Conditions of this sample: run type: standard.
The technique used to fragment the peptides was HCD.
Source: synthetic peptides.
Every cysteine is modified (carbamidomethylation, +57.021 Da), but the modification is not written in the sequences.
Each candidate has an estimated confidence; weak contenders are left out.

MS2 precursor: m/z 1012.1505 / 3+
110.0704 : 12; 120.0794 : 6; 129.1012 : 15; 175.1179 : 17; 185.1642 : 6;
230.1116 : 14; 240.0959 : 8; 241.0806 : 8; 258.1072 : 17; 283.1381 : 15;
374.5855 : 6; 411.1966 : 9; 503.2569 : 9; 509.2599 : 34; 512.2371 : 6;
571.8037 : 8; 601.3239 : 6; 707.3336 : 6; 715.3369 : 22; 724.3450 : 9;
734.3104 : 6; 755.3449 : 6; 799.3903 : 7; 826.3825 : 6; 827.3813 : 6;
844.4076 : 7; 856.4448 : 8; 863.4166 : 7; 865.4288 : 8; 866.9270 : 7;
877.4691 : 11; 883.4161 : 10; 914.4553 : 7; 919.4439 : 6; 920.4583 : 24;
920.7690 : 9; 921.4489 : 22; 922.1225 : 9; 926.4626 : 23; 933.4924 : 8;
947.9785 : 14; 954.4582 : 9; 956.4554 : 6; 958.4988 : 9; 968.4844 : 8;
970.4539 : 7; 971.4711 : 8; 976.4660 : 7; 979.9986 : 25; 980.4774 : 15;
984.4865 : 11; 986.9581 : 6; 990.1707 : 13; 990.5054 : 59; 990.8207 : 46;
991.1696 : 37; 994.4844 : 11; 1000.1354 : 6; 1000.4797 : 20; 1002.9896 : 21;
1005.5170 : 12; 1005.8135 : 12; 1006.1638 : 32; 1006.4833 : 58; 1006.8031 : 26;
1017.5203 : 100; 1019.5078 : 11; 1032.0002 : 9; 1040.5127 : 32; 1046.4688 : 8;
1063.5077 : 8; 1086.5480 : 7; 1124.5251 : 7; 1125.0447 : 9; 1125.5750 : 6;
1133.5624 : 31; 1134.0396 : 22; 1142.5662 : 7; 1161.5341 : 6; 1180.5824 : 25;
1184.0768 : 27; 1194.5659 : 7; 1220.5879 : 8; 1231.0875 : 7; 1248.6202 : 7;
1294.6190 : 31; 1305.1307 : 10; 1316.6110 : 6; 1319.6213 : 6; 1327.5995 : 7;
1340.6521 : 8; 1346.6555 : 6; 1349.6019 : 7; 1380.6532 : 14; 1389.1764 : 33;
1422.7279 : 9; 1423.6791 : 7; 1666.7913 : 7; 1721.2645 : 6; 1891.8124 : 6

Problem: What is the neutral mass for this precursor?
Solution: The m/z less the proton mass (1.00728), all multiplied by 3, is 3033.430 Da.

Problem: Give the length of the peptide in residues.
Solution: 26 residues.

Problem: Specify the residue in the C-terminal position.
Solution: That is arginine (R).

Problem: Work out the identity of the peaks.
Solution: 120.0794 -> imm(F) | 175.1179 -> y1 | 230.1116 -> a2 | 240.0959 -> b2-H2O | 241.0806 -> b2-NH3 | 258.1072 -> b2 | 283.1381 -> internal PAN | 411.1966 -> internal PANQ | 509.2599 -> y8++ | 724.3450 -> y5 | 919.4439 -> b17-NH3++ | 920.4583 -> y7 | 947.9785 -> y16++ | 1000.4797 -> y8-NH3 | 1002.9896 -> y17-H2O++ | 1006.1638 -> p-H2O+++ | 1006.4833 -> p-NH3+++ | 1017.5203 -> y8 | 1032.0002 -> y18-NH3++ | 1040.5127 -> y18++ | 1125.0447 -> y19-NH3++ | 1133.5624 -> y19++ | 1180.5824 -> y9 | 1184.0768 -> y20++ | 1294.6190 -> y10 | 1305.1307 -> y22++ | 1340.6521 -> y23++ | 1380.6532 -> y24-NH3++ | 1389.1764 -> y24++ | 1422.7279 -> y11

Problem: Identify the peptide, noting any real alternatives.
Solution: QEPANQTWGQGSSLQKNYPPVCEIFR
Estimated confidence: 0.99

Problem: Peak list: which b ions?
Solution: b2.